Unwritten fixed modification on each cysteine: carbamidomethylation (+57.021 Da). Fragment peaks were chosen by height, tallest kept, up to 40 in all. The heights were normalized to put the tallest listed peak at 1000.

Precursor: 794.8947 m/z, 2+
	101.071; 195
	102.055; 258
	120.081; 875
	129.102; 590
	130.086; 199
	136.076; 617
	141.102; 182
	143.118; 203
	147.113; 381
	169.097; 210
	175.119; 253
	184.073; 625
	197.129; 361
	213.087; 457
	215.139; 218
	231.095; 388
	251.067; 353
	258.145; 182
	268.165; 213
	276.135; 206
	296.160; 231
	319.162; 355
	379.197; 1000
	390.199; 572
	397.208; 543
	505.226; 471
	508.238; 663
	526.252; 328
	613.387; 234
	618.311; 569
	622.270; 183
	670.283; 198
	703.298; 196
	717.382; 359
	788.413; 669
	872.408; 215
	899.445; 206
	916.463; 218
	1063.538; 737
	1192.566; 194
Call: [-17.0265]-QALTEFQAVLDAGDK [99%]
Mods: cyclisation to pyroglutamate on the N-terminus
Mass error: -2.0 ppm
Explained intensity: 76%
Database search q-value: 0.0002
Species: Chlorella vulgaris
Marked peaks: 147.113 [y1 +K], 319.162 [y3 +GD], 390.199 [y4 +A], 505.226 [y5 +D], 618.311 [y6 +L], 717.382 [y7 +V], 788.413 [y8 +A], 916.463 [y9 +Q], 1063.538 [y10 +F], 296.160 [b3 +[-17.0265]-QAL], 397.208 [b4 +T], 526.252 [b5 +E], 872.408 [b8 +FQA], 129.102 [y1-H2O], 130.086 [y1-NH3], 899.445 [y9-NH3], 379.197 [b4-H2O], 508.238 [b5-H2O], 268.165 [a3], 197.129 [int. LT-H2O], 213.087 [int. TE-H2O], 215.139 [int. LT], 231.095 [int. TE], 276.135 [int. FQ], 101.071 [Q immonium], 102.055 [E immonium], 120.081 [F immonium]

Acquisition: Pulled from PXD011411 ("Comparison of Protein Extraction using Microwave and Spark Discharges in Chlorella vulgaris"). Source organism: Chlorella vulgaris. The sample: material: whole cells; treatment: spark discharge; extract: pellet; time: directly processed. The proteins had been digested by trypsin. MS instrument: Q Exactive | fragmentation: HCD.